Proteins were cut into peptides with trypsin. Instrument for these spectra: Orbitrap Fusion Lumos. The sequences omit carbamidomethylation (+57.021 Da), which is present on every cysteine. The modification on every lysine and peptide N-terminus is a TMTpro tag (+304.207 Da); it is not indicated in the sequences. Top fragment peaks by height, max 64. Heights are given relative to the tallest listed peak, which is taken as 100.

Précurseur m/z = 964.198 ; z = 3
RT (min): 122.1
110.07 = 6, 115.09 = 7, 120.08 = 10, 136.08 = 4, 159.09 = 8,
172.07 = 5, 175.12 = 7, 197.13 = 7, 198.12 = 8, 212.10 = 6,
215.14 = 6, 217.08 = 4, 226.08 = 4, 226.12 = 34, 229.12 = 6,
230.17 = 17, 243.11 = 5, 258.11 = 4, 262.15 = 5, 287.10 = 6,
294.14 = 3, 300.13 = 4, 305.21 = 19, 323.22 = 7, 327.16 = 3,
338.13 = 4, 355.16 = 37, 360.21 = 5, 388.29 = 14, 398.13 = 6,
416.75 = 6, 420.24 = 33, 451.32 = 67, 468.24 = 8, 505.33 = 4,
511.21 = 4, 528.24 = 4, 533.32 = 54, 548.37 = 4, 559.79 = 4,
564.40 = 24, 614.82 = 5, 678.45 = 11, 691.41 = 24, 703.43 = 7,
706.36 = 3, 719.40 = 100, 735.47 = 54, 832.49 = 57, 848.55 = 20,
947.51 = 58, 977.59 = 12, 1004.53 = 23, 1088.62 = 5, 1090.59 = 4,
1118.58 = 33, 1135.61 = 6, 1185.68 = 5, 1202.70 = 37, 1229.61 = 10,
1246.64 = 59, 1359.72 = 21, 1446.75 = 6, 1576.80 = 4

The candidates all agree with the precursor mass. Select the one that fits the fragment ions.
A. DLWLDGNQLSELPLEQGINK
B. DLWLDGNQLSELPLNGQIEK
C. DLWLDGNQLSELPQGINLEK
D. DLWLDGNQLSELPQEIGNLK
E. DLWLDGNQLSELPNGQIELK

Candidate D.

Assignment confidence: 99%
Fragment ions: b3 719.40, y1 451.32, b8 1246.64, b5 947.51, b4 832.49, y4 735.47, b2 533.32, int(PQE) 355.16, y8 1202.70, int(PQ) 226.12, b1 420.24, b7 1118.58, y2 564.40, a3 691.41, b6 1004.53, b9 1359.72, y5 848.55, tag ion 305.21, y6 977.59, y3 678.45, b8-NH3 1229.61, int(ELPQ) 468.24, int(PQ-CO) 198.12, imm(W) 159.09, int(DGN) 287.10, int(LD) 229.12, b10 1446.75, int(NQ) 243.11, int(GN) 172.07, y8-NH3 1185.68, y7-NH3 1088.62, int(QE) 258.11, a2 505.33, int(GNQ) 300.13, int(SE) 217.08, a7 1090.59